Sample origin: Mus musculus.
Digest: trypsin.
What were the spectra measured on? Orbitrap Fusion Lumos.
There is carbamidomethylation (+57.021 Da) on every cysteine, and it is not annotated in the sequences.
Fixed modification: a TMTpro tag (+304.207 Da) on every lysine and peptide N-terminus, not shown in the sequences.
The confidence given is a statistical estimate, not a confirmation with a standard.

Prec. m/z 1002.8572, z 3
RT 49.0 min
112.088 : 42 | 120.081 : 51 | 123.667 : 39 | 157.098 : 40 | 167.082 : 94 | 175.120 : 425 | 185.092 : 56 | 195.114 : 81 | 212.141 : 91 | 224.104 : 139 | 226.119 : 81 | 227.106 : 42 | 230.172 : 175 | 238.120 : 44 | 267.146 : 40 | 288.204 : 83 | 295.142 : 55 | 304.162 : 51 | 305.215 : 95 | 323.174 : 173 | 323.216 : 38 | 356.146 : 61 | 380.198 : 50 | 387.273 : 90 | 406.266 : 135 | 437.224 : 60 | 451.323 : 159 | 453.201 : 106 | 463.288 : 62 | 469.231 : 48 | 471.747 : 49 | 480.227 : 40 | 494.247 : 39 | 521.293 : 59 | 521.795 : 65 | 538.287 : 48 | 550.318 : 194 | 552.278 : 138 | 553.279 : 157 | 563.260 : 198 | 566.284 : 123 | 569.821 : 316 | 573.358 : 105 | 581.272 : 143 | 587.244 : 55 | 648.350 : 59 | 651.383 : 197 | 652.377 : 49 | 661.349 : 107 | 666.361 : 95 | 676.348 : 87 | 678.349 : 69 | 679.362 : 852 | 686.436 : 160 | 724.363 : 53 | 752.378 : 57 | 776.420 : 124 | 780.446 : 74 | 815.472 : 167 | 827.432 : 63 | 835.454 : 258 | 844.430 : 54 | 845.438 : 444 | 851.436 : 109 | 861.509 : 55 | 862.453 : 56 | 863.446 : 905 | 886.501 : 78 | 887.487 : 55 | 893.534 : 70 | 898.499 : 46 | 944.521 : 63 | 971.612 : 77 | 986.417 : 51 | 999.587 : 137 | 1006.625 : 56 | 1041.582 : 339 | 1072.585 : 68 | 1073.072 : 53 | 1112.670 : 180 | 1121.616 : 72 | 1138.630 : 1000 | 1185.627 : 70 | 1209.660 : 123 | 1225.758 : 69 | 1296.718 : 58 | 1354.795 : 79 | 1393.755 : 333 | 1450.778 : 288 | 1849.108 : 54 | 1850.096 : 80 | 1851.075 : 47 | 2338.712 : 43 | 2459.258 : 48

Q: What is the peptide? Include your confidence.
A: TGSEPSPPQGGGSLGPSAPPEEIWVLR
Est. probability: 99%

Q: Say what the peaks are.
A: 112.088 = imm(R-NH3); 157.098 = internal PS-CO; 167.082 = internal PS-H2O; 175.120 = y1; 185.092 = internal PS; 195.114 = internal PP; 226.119 = internal PQ; 227.106 = internal EP; 288.204 = y2; 305.215 = tag ion; 323.174 = internal PPQ; 356.146 = internal PEE; 380.198 = internal PPQG; 387.273 = y3; 406.266 = b1; 453.201 = internal PPEE; 463.288 = b2; 469.231 = internal PEEI; 521.293 = y8^2; 521.795 = y8^2 isotope; 550.318 = b3; 566.284 = internal PPEEI; 569.821 = y9^2; 573.358 = y4; 661.349 = b4-H2O; 679.362 = b4; 686.436 = y5; 776.420 = b5; 815.472 = y6; 835.454 = a6; 845.438 = b6-H2O; 863.446 = b6; 944.521 = y7; 1041.582 = y8; 1072.585 = y21^2; 1121.616 = y9-NH3; 1138.630 = y9; 1185.627 = b9; 1209.660 = y10; 1296.718 = y11; 1393.755 = y12; 1450.778 = y13

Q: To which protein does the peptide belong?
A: Caskin-1 (Caskin1, Q6P9K8), residues 353 to 379.

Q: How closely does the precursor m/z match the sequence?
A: Theoretical m/z = 1002.8546, thus error = +2.6 ppm.